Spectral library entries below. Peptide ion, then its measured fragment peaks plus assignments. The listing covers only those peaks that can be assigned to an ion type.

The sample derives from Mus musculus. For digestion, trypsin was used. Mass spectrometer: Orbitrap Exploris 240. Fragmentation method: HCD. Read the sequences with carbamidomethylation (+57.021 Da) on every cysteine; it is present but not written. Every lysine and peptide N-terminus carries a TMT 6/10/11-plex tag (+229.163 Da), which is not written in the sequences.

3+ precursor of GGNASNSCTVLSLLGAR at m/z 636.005
133.043/197[imm(C(cam))] 158.092/170[y1-NH3] 175.119/448[y1] 230.170/999[whole tag] 303.177/266[y3]
416.261/227[y4] 458.255/461[b3] 501.297/153[a4] 529.292/571[b4] 529.344/195[y5]
598.314/269[b5-H2O] 616.323/505[b5] 616.375/826[y6] 729.460/946[y7] 730.367/403[b6]
817.399/247[b7] 828.529/363[y8] 929.577/362[y9] 1060.465/169[b9-H2O]
Probability: 99%

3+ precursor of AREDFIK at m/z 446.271
120.081/408[imm(F)] 229.157/108[b2++] 230.170/343[whole tag] 351.192/999[b4++] 376.275/684[y1]
424.725/56[b5++] 440.280/54[b2-NH3] 489.359/270[y2] 569.324/81[b3-NH3] 636.427/408[y3]
684.350/383[b4-NH3] 701.378/85[b4] 831.419/116[b5-NH3] 848.442/51[b5]
Probability: 99%

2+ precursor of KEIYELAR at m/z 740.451
158.092/123[y1-NH3] 175.119/999[y1] 230.170/790[whole tag] 359.240/398[y3] 496.813/176[b4++]
561.334/830[b5++] 587.428/195[b1] 617.876/397[b6++] 653.395/237[b7++] 716.470/275[b2]
731.443/138[prec-H2O++] 731.937/702[prec-NH3++] 764.430/273[y6] 829.555/169[b3] 893.472/171[y7]
992.617/165[b4] 1093.667/142[a5] 1121.660/535[b5] 1234.745/220[b6]
Probability: 99%

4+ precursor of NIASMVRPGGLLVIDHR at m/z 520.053
110.071/85[imm(H)] 175.119/237[y1] 205.100/35[y3-H2O++] 230.170/56[whole tag] 270.648/50[y4++]
294.167/57[y2-H2O] 295.150/45[y2-NH3] 312.177/999[y2] 344.213/91[b1] 427.204/173[y3]
429.302/37[a2] 457.297/119[b2] 501.290/47[b7++] 528.333/39[b3] 540.288/293[y4]
606.839/465[b10++] 615.366/40[b4] 639.356/212[y5] 663.380/569[b11++] 719.922/395[b12++]
769.457/61[b13++] 984.550/55[b7-NH3]
Probability: 99%